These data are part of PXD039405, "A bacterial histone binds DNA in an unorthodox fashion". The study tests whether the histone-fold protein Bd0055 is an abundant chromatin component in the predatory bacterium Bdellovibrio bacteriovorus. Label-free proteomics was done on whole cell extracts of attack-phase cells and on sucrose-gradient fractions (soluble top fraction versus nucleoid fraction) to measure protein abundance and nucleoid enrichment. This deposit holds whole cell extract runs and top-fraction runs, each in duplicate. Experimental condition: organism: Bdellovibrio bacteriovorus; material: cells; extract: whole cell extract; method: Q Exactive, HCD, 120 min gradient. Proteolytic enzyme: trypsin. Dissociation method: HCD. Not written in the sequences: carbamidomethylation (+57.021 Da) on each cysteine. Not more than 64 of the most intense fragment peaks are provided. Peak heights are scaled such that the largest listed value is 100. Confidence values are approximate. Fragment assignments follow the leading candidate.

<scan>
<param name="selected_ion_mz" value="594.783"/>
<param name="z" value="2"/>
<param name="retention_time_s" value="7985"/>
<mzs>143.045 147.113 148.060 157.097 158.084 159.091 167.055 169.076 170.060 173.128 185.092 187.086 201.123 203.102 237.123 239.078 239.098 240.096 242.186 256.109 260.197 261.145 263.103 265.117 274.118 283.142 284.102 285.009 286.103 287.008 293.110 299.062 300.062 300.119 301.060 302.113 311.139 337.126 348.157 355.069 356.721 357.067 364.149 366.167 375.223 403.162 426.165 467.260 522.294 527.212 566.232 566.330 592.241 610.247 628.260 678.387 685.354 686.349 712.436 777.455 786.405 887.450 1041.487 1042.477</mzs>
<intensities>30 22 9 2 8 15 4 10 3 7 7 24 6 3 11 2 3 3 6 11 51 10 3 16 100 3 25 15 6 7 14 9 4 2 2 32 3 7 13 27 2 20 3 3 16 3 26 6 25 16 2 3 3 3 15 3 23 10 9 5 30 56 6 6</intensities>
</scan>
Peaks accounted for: y_1 +K = 147.113, y_2 +I = 260.197, y_3 +D = 375.223, y_4 +F = 522.294, y_5 +Y = 685.354, y_6 +T = 786.405, y_7 +T = 887.450, b_2 +DW = 302.113, b_3 +T = 403.162, y_2-18 = 242.186, b_2-18 = 284.102, a_2 = 274.118, int TT-18 = 185.092, int TT = 203.102, int TY-28 = 237.123, int FD = 263.103, int TY = 265.117, int YF-28 = 283.142, int YF = 311.139, int TTY-18 = 348.157, int TTY = 366.167, int YFD = 426.165, int TYFD = 527.212, immonium W = 159.091
Ranking:
1. DWTTYFDIK	very strong
Mods: none; Molecular formula: C57H77N11O17; Monoisotopic mass: 1187.5499 Da; Intensity explained: 61%; Observed mass: 1187.551 Da; Residues whose order the peaks leave open: D1-W2